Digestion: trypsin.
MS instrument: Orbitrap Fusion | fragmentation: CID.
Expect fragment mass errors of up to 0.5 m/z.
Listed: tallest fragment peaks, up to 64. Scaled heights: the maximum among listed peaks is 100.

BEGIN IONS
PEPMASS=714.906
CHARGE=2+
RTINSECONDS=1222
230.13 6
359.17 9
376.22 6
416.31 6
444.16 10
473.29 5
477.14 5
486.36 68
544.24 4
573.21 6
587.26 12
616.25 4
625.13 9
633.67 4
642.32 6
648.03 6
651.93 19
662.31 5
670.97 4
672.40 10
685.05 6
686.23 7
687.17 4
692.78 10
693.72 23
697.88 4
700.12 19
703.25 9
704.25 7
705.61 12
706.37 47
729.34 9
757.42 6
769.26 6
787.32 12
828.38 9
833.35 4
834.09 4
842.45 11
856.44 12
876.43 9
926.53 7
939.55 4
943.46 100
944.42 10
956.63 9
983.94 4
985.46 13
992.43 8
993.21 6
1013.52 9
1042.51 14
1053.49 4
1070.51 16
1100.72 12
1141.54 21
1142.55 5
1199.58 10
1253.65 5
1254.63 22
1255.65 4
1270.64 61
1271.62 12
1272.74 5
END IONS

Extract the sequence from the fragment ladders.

The precursor at m/z 714.906, charge 2+, has a neutral mass of 1427.797 Da.

y series | from C-terminus | start H2O + H+ (19.018):
y 486.36: +467.34 = a gap, left open
y 672.40: +186.04 = perhaps W, or A + D, or E + G, or S + V (order unknown)
y 729.34: +56.94 = G
y 842.45: +113.11 = L/I
y 956.63: +114.18 = N
y 1070.51: +113.88 = N
Spacing between the final y ion and MH+: 358.29 = E with the terminal +229.16

With a proton (1.007) as the starting point, the b ladder from the N-terminus reads:
b1 359.17: +358.16 = E with the terminal +229.16
b2 473.29: +114.12 = N
b3 587.26: +113.97 = N
b5 757.42: +170.16 = perhaps A + V, or G + L/I (order unknown)
b6 828.38: +70.96 = A
b7 943.46: +115.08 = D
b8 1042.51: +99.05 = V
b9 1141.54: +99.03 = V
b10 1254.63: +113.09 = L/I
What is left from the last b ion to MH+ less water: 156.16 = R

[TMT6plex]-ENNLGADVVLR, calculated mass 1427.794 Da, is the peptide that was matched. The masses do not tell L from I, so that choice is not read from the ladders.

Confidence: 0.99
Marked peaks: y(4)+ at 486.36; y(6)+ at 672.40; y(7)+ at 729.34; y(8)+ at 842.45; y(9)+ at 956.63; y(10)+ at 1070.51; b(1)+ at 359.17; b(2)+ at 473.29; b(3)+ at 587.26; b(5)+ at 757.42; b(6)+ at 828.38; b(7)+ at 943.46; b(8)+ at 1042.51; b(9)+ at 1141.54; b(10)+ at 1254.63; y(9)-NH3+ at 939.55; y(10)-NH3+ at 1053.49; b(7)-NH3+ at 926.53; b(7)+ 13C at 944.42; b(9)+ 13C at 1142.55; b(10)+ 13C at 1255.65